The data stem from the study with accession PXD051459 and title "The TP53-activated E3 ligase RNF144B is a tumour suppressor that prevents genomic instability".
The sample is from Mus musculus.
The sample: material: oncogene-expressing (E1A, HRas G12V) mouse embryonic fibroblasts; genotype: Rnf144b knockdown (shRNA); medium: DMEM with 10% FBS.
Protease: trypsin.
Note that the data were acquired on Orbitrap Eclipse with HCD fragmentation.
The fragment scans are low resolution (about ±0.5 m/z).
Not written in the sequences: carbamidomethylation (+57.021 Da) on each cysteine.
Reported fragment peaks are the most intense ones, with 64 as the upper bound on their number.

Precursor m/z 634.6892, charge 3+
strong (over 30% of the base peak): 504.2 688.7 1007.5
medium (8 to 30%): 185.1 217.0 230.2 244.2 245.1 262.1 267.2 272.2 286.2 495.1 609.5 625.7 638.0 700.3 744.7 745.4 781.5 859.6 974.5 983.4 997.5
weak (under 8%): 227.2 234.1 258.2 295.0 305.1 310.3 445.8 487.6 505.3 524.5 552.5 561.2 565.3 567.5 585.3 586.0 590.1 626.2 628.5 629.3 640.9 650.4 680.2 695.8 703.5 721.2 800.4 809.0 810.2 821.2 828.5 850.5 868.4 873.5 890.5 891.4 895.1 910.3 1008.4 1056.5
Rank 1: LATQLTGPVMPIRN[Deamidated]VYK
Probability correct: 0.90
Calculated mass: 1901.0445 Da
Precursor mass error: +0.7 ppm
Explained intensity: 21%
Backbone bonds with an ion: 10 of 16
Protein: Large ribosomal subunit protein eL13 (Rpl13, P47963)
Residues: 146-162
Organism: Mus musculus
Order not shown by the fragments: P8-M10, P11-I12, R13-V15, Y16-K17
Interpreted peaks: y12++ at 688.7 | y11++ at 638.0 | y13++ at 744.7 | y15++ at 859.6 | b2 at 185.1 | b3 at 286.2 | y10++ at 609.5 | y7 at 890.5 | y14++ at 809.0 | y16++ at 895.1 | a3 at 258.2 | y7-NH3 at 873.5 | y2 at 310.3 | y5 at 680.2 | b6 at 628.5